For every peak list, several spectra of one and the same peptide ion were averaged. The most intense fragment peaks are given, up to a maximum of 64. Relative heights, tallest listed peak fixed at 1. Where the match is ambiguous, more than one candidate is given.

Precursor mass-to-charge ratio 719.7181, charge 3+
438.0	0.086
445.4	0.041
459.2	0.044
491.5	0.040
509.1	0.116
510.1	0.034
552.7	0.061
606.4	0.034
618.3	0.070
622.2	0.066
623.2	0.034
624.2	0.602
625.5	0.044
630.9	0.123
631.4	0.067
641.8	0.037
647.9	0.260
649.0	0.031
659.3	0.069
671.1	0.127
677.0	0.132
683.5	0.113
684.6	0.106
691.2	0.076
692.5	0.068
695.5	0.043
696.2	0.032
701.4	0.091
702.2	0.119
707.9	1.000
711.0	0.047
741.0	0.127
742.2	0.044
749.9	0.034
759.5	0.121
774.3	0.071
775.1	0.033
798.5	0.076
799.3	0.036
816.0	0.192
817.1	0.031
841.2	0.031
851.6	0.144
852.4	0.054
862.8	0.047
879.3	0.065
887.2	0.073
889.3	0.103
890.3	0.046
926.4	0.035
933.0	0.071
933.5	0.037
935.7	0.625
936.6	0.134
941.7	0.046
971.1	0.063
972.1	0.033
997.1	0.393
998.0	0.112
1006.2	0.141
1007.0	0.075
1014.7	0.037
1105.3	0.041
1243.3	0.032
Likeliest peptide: ESAPAALKEGVSKDDAEALKK (prob. 0.99)
PTMs: none | Chemical formula: C92H157N25O34 | Calculated monoisotopic mass: 2156.1325 Da | Explained intensity: 53% | Bond coverage: 14 of 20 | Protein's organism: Escherichia coli
Fragment ions:
438.0	0.086 "?"
445.4	0.041 "?"
459.2	0.044 "y4"
491.5	0.040 "?"
509.1	0.116 "b6-H2O or y9 2+"
510.1	0.034 "?"
552.7	0.061 "?"
606.4	0.034 "?"
618.3	0.070 "?"
622.2	0.066 "?"
623.2	0.034 "?"
624.2	0.602 "y18 3+"
625.5	0.044 "?"
630.9	0.123 "y12 2+"
631.4	0.067 "?"
641.8	0.037 "?"
647.9	0.260 "y19 3+"
649.0	0.031 "?"
659.3	0.069 "y6"
671.1	0.127 "?"
677.0	0.132 "y20 3+"
683.5	0.113 "b14-H2O 2+"
684.6	0.106 "?"
691.2	0.076 "?"
692.5	0.068 "b14 2+"
695.5	0.043 "y13 2+"
696.2	0.032 "?"
701.4	0.091 "?"
702.2	0.119 "?"
707.9	1.000 "?"
711.0	0.047 "?"
741.0	0.127 "b15-H2O 2+"
742.2	0.044 "?"
749.9	0.034 "b15 2+"
759.5	0.121 "y14 2+"
774.3	0.071 "y7"
775.1	0.033 "?"
798.5	0.076 "?"
799.3	0.036 "?"
816.0	0.192 "y15 2+"
817.1	0.031 "?"
841.2	0.031 "?"
851.6	0.144 "y16 2+"
852.4	0.054 "?"
862.8	0.047 "?"
879.3	0.065 "?"
887.2	0.073 "y17 2+"
889.3	0.103 "y8"
890.3	0.046 "y8 M+1"
926.4	0.035 "?"
933.0	0.071 "?"
933.5	0.037 "?"
935.7	0.625 "y18 2+"
936.6	0.134 "?"
941.7	0.046 "?"
971.1	0.063 "y19 2+"
972.1	0.033 "?"
997.1	0.393 "b20-H2O 2+"
998.0	0.112 "?"
1006.2	0.141 "b20 2+"
1007.0	0.075 "?"
1014.7	0.037 "y20 2+"
1105.3	0.041 "?"
1243.3	0.032 "?"

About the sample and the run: The sample comes from Escherichia coli. MS/MS fragmentation: CID. MS2 resolution: low (0.5 m/z tolerance).